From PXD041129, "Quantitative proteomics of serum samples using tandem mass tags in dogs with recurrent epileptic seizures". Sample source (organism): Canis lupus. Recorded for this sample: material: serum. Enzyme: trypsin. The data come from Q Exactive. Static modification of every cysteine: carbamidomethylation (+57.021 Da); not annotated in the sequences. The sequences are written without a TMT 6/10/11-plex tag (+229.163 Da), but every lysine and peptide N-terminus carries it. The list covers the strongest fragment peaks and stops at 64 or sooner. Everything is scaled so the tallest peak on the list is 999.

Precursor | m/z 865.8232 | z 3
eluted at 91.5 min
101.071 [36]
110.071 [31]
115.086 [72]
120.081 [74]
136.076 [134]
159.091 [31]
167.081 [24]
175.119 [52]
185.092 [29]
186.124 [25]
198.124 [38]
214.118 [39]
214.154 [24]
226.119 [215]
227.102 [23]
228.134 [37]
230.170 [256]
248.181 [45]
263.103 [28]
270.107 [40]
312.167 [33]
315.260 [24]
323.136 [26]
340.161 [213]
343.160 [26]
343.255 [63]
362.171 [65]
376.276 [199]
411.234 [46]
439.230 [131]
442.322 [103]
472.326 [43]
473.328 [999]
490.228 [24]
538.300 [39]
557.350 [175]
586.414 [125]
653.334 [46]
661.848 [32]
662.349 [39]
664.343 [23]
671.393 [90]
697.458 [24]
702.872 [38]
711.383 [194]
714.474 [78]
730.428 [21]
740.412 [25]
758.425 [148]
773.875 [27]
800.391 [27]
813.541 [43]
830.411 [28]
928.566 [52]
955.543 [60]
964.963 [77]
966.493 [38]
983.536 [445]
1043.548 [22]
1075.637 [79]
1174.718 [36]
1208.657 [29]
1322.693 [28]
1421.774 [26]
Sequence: LVN(deam)NSPQPQNVVFDVQIPK
How sure: fairly high
Next best: nothing close
Elemental formula: C112[13C]8H193N27[15N]2O34
Monoisotopic mass: 2594.4474 Da
Precursor mass error: +0.1 ppm
Cleavages seen: 15 of 18
Neutral mass: 2594.448 Da
Order not shown by the fragments: P6-Q7, P8-Q9
Peak labels:
101.071 [36] (Q immonium)
110.071 [31] (?)
115.086 [72] (?)
120.081 [74] (F immonium)
136.076 [134] (?)
159.091 [31] (?)
167.081 [24] (int(SP-H2O))
175.119 [52] (?)
185.092 [29] (int(SP))
186.124 [25] (int(NV-CO))
198.124 [38] (int(PQ-CO))
214.118 [39] (int(NV))
214.154 [24] (?)
226.119 [215] (int(PQ))
227.102 [23] (?)
228.134 [37] (int(VQ))
230.170 [256] (tag ion)
248.181 [45] (?)
263.103 [28] (int(FD))
270.107 [40] (?)
312.167 [33] (?)
315.260 [24] (a1)
323.136 [26] (?)
340.161 [213] (int(PQN))
343.160 [26] (int(DVQ))
343.255 [63] (b1)
362.171 [65] (int(VFD))
376.276 [199] (y1)
411.234 [46] (?)
439.230 [131] (int(PQNV))
442.322 [103] (b2)
472.326 [43] (?)
473.328 [999] (y2)
490.228 [24] (int(FDVQ))
538.300 [39] (int(PQNVV))
557.350 [175] (b3)
586.414 [125] (y3)
653.334 [46] (?)
661.848 [32] (?)
662.349 [39] (?)
664.343 [23] (int(PQPQNV))
671.393 [90] (b4)
697.458 [24] (?)
702.872 [38] (?)
711.383 [194] (?)
714.474 [78] (y4)
730.428 [21] (a5)
740.412 [25] (b5-H2O)
758.425 [148] (b5)
773.875 [27] (?)
800.391 [27] (?)
813.541 [43] (y5)
830.411 [28] (?)
928.566 [52] (y6)
955.543 [60] (a7)
964.963 [77] (?)
966.493 [38] (?)
983.536 [445] (b7)
1043.548 [22] (?)
1075.637 [79] (y7)
1174.718 [36] (?)
1208.657 [29] (b9)
1322.693 [28] (b10)
1421.774 [26] (?)